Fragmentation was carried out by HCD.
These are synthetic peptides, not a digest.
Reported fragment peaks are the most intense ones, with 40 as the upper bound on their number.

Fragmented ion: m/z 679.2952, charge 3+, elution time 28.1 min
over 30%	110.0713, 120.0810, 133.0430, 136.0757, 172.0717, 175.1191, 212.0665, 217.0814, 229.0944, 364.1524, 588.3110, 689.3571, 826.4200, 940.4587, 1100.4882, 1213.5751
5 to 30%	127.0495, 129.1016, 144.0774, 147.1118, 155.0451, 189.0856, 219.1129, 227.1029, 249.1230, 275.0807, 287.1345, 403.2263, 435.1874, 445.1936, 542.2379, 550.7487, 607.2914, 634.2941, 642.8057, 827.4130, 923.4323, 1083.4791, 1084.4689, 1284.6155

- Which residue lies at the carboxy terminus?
  Arginine, i.e. R.

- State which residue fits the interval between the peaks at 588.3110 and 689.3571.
  For a gap of 101.0461, the match is threonine (T), with residue mass 101.0477.

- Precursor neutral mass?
  Neutral mass: 2034.864 Da; formula: (m/z − 1.00728) × 3.

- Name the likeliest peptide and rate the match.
  NGGC[+57.0215]SEFAIC[+57.0215]NHTGQVER
Assignment confidence: 0.99
Could also be: none in contention

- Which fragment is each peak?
  110.0713  immonium H
120.0810  immonium F
133.0430  immonium C(cam)
144.0774  a2
155.0451  b2-NH3
172.0717  b2
175.1191  y1
189.0856  internal-SE-CO
212.0665  b3-NH3
217.0814  internal-SE
219.1129  internal-FA
229.0944  b3
275.0807  internal-C[+57.0215]N
287.1345  y2-NH3
364.1524  internal-SEF
403.2263  y3
435.1874  internal-SEFA
542.2379  y9-NH3²⁺
550.7487  y9²⁺
588.3110  y5
607.2914  y10²⁺
634.2941  y11-NH3²⁺
642.8057  y11²⁺
689.3571  y6
826.4200  y7
923.4323  y8-NH3
940.4587  y8
1100.4882  y9
1213.5751  y10
1284.6155  y11